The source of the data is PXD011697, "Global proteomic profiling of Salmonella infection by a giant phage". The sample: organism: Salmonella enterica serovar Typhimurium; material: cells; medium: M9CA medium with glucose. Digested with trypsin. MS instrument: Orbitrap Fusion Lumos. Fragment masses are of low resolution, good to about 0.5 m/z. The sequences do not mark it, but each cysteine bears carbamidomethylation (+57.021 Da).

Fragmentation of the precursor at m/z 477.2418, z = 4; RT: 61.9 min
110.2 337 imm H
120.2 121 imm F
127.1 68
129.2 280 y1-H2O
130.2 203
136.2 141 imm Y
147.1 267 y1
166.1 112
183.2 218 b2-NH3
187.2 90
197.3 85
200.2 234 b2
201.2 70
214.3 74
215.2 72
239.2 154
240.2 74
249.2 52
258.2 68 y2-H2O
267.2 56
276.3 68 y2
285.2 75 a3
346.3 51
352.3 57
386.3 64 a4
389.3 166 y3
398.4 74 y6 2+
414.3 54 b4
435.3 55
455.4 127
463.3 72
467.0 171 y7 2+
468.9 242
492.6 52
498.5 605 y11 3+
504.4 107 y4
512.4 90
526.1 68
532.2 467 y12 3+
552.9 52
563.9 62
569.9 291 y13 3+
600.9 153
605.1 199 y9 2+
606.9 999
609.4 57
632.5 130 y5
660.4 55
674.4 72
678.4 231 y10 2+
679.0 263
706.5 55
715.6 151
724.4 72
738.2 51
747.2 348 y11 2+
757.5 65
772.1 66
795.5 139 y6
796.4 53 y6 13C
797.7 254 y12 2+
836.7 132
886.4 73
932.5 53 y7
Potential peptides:
1. AQITHFFEHYKDLEK (prob. 99%)
Calculated monoisotopic mass: 1904.9421 Da; Precursor mass error: -2.1 ppm; Cleavages seen: 12 of 14; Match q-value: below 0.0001; Order taken from the database: A1-Q2, F7-E8